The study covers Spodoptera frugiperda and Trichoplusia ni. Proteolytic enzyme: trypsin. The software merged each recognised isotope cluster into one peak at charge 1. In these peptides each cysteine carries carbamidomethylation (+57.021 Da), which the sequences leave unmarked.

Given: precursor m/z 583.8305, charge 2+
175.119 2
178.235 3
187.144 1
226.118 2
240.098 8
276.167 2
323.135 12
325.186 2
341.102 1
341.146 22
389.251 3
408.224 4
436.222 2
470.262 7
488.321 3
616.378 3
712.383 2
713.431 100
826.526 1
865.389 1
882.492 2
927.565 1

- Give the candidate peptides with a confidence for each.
  1. (pyro)-QQTLPQVITR	very high

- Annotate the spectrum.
  175.119 → y(1)
276.167 → y(2)
389.251 → y(3)
488.321 → y(4)
616.378 → y(5)
713.431 → y(6)
927.565 → y(8)
240.098 → b(2)
341.146 → b(3)
323.135 → b(3)-H2O
436.222 → b(4)-H2O
226.118 → int PQ
325.186 → int PQV

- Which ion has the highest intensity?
  Assignment for m/z 713.431: y(6), i.e. the last 6 residues (PQVITR), charge 1+.

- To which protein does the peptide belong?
  Microfibrillar-associated protein 1 (LOC113503395, A0A7E5WK96, Trichoplusia ni), residues 70 to 79.

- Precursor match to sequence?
  Using the theoretical m/z of 583.8300, one obtains an error of +0.8 ppm.

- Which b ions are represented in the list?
  b2 and b3.